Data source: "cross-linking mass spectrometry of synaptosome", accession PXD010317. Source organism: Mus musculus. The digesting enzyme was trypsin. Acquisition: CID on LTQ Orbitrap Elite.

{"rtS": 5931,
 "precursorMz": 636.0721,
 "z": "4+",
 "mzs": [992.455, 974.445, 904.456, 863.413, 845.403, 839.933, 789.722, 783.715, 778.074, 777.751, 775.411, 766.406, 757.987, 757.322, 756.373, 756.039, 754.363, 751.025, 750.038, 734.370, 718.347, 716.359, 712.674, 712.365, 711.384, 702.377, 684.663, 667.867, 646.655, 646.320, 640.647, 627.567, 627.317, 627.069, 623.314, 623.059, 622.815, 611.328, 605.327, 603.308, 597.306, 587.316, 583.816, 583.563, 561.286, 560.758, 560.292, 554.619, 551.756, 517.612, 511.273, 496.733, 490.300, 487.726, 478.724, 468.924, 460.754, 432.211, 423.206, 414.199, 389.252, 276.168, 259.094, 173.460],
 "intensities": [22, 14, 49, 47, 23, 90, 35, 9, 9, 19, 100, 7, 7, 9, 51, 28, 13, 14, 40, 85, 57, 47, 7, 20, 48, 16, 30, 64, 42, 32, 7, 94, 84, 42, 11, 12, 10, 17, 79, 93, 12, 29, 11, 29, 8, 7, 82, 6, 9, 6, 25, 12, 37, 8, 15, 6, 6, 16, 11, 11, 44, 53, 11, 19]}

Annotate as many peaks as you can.
259.09	EE internal
276.17	y2
389.25	y3
423.21	y7-H2O++
432.21	y7++
460.75	b8++
487.73	y8-H2O++
490.30	y4
496.73	y8++
551.76	y9-H2O++
560.29	b15+++
560.76	y9++
587.32	y5-H2O
603.31	b16+++
605.33	y5
611.33	b11++
646.32	b17+++
646.66	b17+++ 13C
667.87	b12++
684.66	b18+++
702.38	b13-H2O++
711.38	b13++
716.36	y6-H2O
718.35	b19+++
734.37	y6
756.04	b20+++
756.37	b20+++ 13C
766.41	b7-NH3
775.41	b14++
789.72	b21+++
839.93	b15++
845.40	y7-H2O
863.41	y7
904.46	b16++
974.45	y8-H2O
992.46	y8

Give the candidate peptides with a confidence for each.
LRDEAVVHPGFLSQEEEDTLTR (firm, 99%)